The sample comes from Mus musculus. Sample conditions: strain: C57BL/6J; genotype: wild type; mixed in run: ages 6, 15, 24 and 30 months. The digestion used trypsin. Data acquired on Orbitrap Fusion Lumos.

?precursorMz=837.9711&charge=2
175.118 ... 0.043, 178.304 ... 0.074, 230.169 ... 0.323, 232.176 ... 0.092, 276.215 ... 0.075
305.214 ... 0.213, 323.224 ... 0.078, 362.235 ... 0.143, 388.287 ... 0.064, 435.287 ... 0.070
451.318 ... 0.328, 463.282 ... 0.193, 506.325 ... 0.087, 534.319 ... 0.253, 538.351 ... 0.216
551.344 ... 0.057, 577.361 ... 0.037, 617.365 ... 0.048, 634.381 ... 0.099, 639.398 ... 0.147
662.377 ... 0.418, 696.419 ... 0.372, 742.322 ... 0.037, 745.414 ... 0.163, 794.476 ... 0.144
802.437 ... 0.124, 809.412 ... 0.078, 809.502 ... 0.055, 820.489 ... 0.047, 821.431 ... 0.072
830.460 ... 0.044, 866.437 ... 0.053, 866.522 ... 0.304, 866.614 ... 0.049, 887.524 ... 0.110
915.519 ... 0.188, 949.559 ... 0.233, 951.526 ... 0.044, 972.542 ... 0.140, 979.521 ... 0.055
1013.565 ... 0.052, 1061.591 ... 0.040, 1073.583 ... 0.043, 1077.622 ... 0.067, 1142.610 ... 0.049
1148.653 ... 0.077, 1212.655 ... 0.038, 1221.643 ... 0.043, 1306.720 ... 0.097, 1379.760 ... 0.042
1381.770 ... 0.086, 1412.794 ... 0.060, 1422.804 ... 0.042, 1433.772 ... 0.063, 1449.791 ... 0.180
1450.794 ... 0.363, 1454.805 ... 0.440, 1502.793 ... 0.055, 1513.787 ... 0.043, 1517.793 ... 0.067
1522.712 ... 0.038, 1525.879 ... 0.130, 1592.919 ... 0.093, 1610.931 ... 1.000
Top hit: [TMTpro]-GTAQM[Oxidation]GLGTSK[TMTpro]
P(correct): 0.99
PTMs: a TMTpro tag on the N-terminus, oxidation on M5 and a TMTpro tag on K11
Elemental formula: C58[13C]14H125N15[15N]4O23S
Monoisotopic mass: 1673.9268 Da
Matched intensity: 50%
Bonds covered: 10 of 10
Source protein: Perilipin-4 (Plin4, O88492)
Organism: Mus musculus
Observed mass: 1673.928 Da
Residues the ladder does not order: none
Explained peaks: 305.21 intact tag, 362.24 b1, 435.29 a2, 451.32 y1, 463.28 b2, 506.33 a3, 534.32 b3, 538.35 y2, 634.38 a4, 639.40 y3, 662.38 b4, 696.42 y4, 745.41 b5-CH4SO, 802.44 b6-CH4SO, 809.41 b5, 809.50 y5, 866.44 b6, 866.52 y6, 915.52 b7-CH4SO, 949.56 y7-CH4SO, 951.53 a7, 972.54 b8-CH4SO, 979.52 b7, 1013.57 y7, 1073.58 b9-CH4SO, 1077.62 y8-CH4SO, 1148.65 y9-CH4SO, 1212.66 y9